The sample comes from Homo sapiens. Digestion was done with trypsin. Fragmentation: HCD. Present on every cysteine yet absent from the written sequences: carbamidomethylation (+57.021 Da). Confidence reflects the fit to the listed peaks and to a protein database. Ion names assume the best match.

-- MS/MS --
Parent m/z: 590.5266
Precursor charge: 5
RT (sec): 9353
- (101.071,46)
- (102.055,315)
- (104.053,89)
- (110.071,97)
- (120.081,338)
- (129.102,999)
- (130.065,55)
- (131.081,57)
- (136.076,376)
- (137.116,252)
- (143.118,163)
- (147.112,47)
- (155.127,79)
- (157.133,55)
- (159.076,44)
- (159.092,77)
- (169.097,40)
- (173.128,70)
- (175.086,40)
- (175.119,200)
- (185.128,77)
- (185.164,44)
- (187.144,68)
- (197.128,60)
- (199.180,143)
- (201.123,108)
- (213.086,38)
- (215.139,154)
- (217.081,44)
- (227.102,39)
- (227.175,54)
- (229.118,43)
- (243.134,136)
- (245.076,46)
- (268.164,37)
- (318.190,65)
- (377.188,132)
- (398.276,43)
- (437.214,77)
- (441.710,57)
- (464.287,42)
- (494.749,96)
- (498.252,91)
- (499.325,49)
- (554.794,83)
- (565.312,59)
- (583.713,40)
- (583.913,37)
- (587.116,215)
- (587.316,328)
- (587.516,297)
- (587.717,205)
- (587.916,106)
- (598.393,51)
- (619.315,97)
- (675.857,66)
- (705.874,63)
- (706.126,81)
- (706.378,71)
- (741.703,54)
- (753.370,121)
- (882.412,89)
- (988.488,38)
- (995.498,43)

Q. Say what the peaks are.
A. imm. E 102.06 | imm. M 104.05 | imm. F 120.08 | b2-NH3 169.10 | y1 175.12 | b3-NH3 268.16 | y6^2 377.19 | b4 398.28 | y3 437.21 | y7^2 441.71 | y8^2 498.25 | b5 499.33 | y9^2 554.79 | y4 565.31 | parent-NH3^5 587.12 | parent-NH3^5 M+1 587.32 | parent-NH3^5 M+2 587.52 | parent-NH3^5 M+3 587.72 | b6 598.39 | y10^2 619.32 | y11^2 675.86 | y19^3 741.70 | y6 753.37 | y7 882.41 | y8 995.50

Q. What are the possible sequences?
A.
#1 KGVITVKDGKTLNDELEIIEGMKFDR: 0.99

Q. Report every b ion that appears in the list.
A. b4, b5 and b6.

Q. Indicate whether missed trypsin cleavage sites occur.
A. Cleavage did not occur after K1, K7, K10 and K23; the total is 4.